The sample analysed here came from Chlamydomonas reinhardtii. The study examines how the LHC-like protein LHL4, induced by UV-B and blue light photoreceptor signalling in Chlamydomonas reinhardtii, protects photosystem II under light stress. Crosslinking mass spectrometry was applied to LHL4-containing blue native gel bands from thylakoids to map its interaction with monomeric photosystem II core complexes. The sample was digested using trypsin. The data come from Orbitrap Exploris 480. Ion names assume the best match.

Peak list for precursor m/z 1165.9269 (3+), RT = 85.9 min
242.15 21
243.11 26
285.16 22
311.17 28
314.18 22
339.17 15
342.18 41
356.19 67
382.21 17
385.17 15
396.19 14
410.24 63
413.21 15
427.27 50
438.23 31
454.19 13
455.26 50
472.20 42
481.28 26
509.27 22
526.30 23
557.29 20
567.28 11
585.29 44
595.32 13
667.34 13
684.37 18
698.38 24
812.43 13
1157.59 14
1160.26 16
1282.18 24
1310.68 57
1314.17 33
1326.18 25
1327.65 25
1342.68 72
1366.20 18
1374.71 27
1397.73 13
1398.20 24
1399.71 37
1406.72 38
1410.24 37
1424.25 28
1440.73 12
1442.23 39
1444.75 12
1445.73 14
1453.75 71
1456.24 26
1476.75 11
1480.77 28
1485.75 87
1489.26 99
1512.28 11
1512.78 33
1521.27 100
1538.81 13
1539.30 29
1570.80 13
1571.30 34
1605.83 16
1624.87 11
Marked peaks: y(24)(2+) at 1314.17, y(25)(2+) +G at 1342.68, y(26)(2+) +Q at 1406.72, y(27)(2+) +A at 1442.23, y(28)(2+) +S at 1485.75, y(29)(2+) +A at 1521.27, y(30)(2+) +V at 1570.80, b(3) +LGA at 242.15, b(4) +N at 356.19, b(5) +V at 455.26, b(6) +A at 526.30, b(8) +SA at 684.37, b(9) +Q at 812.43, y(24)-CH4SO(2+) at 1282.18, y(25)-CH4SO(2+) at 1310.68, y(26)-CH4SO(2+) at 1374.71, y(26)-NH3(2+) at 1398.20, y(27)-CH4SO(2+) at 1410.24, y(28)-CH4SO(2+) at 1453.75, y(28)-H2O(2+) at 1476.75, y(29)-CH4SO(2+) at 1489.26, y(30)-CH4SO(2+) at 1538.81, b(4)-NH3 at 339.17, b(5)-NH3 at 438.23, b(6)-NH3 at 509.27, b(7)-H2O at 595.32, b(8)-NH3 at 667.34, a(5) at 427.27, precursor-NH3(3+) at 1160.26, int GAN at 243.11, int ANV at 285.16, int GANV at 342.18, int PTGE at 385.17, y(30)-CH4SO(2+)+i at 1539.30, y(30)(2+)+i at 1571.30
Shortlist:
#1 LGANVASAQGPTGLGKYLMRSPTGEIIFGGETM(ox)R (0.35)
#2 LGANVASAQGPTGLGKYLM(ox)RSPTGEIIFGGETMR (0.25)
The site of the modification is ambiguous.
Precursor neutral mass: 3494.759 Da